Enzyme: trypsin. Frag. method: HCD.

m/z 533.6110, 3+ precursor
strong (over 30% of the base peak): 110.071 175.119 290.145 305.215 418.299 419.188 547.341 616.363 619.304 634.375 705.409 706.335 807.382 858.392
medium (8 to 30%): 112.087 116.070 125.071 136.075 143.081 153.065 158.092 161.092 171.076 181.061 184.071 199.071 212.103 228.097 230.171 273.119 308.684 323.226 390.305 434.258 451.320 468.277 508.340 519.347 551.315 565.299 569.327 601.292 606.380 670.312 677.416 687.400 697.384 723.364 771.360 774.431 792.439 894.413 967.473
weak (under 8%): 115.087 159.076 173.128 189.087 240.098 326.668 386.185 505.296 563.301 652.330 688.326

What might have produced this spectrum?
[TMTpro]-LESASTSSLEDR
Confidence: near certain

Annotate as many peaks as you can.
immonium R-NH3 (112.087), y1-NH3+ (158.092), SA internal (159.076), ST-CO internal (161.092), ST-H2O internal (171.076), y1+ (175.119), ST internal (189.087), y2-NH3+ (273.119), y2+ (290.145), cleaved tag (305.215), a1+ (390.305), b1+ (418.299), y3+ (419.188), a2+ (519.347), b2+ (547.341), y5-H2O+ (601.292), a3+ (606.380), b3-H2O+ (616.363), y5+ (619.304), b3+ (634.375), a4+ (677.416), b4-H2O+ (687.400), y6-H2O+ (688.326), b4+ (705.409), y6+ (706.335), b5-H2O+ (774.431), b5+ (792.439), y7+ (807.382), y8+ (894.413)

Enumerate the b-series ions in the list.
b1, b2, b3, b4 and b5.